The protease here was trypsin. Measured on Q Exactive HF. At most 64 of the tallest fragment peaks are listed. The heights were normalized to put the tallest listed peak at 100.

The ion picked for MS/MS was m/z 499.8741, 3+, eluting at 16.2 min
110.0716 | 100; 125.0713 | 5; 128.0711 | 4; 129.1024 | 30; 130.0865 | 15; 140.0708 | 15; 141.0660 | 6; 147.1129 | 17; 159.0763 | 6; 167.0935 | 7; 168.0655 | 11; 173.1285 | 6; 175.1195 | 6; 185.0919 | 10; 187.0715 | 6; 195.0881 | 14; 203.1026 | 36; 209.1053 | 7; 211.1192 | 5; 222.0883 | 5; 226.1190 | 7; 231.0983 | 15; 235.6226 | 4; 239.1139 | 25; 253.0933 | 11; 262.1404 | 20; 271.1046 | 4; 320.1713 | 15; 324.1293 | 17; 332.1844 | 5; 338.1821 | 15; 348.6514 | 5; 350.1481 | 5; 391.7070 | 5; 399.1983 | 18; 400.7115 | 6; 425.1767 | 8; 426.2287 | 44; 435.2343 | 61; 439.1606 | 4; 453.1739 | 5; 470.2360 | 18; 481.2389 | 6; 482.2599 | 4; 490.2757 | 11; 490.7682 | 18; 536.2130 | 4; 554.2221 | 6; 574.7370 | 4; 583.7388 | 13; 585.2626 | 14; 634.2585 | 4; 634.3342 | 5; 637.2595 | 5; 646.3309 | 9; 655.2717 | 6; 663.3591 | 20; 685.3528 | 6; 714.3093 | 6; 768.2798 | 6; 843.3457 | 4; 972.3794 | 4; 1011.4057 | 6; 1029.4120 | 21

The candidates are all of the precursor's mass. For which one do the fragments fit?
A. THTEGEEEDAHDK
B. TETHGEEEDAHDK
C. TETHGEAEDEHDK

Answer B: TETHGEEEDAHDK. Match counts for b and y ions: 12 for A, 14 for B and 10 for C.

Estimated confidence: confident
Fragment ions: 147.1129 is y1 | 262.1404 is y2 | 399.1983 is y3 | 470.2360 is y4 | 235.6226 is y4^2+ | 585.2626 is y5 | 714.3093 is y6 | 843.3457 is y7 | 972.3794 is y8 | 1029.4120 is y9 | 583.7388 is y10^2+ | 634.2585 is y11^2+ | 231.0983 is b2 | 655.2717 is b6 | 129.1024 is y1-18 | 130.0865 is y1-17 | 348.6514 is y6-18^2+ | 1011.4057 is y9-18 | 574.7370 is y10-18^2+ | 637.2595 is b6-18 | 203.1026 is a2 | 159.0763 is int GE-28 | 167.0935 is int HG-28 | 187.0715 is int GE | 195.0881 is int HG | 209.1053 is int AH | 211.1192 is int TH-28 | 239.1139 is int TH | 253.0933 is int HD | 324.1293 is int HGE | 425.1767 is int ETHG | 439.1606 is int DAHD | 453.1739 is int HGEE | 110.0716 is imm(H)